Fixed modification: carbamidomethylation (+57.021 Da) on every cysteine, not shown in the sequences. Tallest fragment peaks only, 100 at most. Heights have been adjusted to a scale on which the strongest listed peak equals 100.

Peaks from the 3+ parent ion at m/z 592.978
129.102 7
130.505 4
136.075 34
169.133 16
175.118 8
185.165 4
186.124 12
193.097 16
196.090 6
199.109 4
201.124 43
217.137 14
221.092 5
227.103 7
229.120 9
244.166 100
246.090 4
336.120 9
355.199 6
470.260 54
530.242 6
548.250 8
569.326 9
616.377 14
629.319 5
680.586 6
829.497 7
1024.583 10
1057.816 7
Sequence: KGM(ox)NTLVGYDLVPEPK (prob. 0.90)
Modifications: oxidation on M3; Theoretical neutral mass: 1775.9128 Da; Backbone bonds with an ion: 5 of 15; From protein: Cytochrome c oxidase subunit 5A, mitochondrial (Cox5a, P12787); Location: 68-83; Stretches of unproven order: K1-G2, M3-T5, L6-L11, P13-E14, P15-K16
Ions assigned:
129.102  y1-H2O
136.075  imm. Y
186.124  b2
193.097  internal-GY-CO
199.109  internal-PE-CO
201.124  internal-DL-CO
221.092  internal-GY
227.103  internal-PE
229.120  internal-DL
244.166  y2
336.120  internal-GYD
355.199  y3-H2O
470.260  y4
530.242  b5-H2O
548.250  b5
569.326  y5

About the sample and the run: The sample was sourced from Mus musculus. Recorded for this sample: material: heart mitochondria; extract: digitonin, BN-PAGE gel slices. For digestion, trypsin was used. Instrument used: Q Exactive. Fragment m/z values are singly charged equivalents where a charge could be assigned, and as recorded otherwise.